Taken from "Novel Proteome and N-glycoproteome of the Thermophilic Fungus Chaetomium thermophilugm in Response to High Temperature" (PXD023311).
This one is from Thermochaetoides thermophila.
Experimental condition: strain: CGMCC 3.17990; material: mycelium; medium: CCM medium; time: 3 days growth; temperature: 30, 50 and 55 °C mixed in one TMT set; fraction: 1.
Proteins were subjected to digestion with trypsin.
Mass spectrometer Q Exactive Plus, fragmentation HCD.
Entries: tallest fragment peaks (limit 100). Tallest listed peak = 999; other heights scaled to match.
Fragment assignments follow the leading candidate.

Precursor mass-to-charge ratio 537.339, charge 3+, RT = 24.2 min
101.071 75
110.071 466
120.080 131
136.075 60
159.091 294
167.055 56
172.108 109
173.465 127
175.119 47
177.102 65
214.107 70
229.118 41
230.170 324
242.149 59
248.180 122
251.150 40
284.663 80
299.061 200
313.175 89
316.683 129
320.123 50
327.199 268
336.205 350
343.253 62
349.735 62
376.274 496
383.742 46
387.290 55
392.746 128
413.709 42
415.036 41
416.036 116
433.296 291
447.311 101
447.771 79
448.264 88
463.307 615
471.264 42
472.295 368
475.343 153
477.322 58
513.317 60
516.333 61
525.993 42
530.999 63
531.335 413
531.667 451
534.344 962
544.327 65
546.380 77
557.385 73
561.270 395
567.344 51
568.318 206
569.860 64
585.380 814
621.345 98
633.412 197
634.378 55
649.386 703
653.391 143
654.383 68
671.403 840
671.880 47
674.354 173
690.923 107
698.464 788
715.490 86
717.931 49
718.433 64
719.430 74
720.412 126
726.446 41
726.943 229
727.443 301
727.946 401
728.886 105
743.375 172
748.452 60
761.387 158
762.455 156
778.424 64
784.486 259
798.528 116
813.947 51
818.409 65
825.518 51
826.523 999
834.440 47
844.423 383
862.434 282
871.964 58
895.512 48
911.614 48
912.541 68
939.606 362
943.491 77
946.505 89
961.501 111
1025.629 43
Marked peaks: 376.274 = y1 | 477.322 = y2 | 671.403 = y3 | 336.205 = y3(2+) | 784.486 = y4 | 392.746 = y4(2+) | 912.541 = y5 | 1025.629 = y6 | 513.317 = y6(2+) | 569.860 = y7(2+) | 634.378 = y8(2+) | 343.253 = b1 | 472.295 = b2 | 585.380 = b3 | 698.464 = b4 | 826.523 = b5 | 939.606 = b6 | 567.344 = b7(2+) | 653.391 = y3-18 | 327.199 = y3-18(2+) | 383.742 = y4-18(2+) | 895.512 = y5-17 | 447.771 = y5-18(2+) | 448.264 = y5-17(2+) | 557.385 = a3 | 798.528 = a5 | 911.614 = a6 | 531.335 = precursor-18(3+) | 531.667 = precursor-17(3+) | 242.149 = internal LQ | 101.071 = immonium Q | 110.071 = immonium H | 230.170 = whole tag
Sequence: [TMT6plex]-LEILQIH[Carbamidomethyl]TK[TMT6plex] (0.40)
Observed mass: 1608.995 Da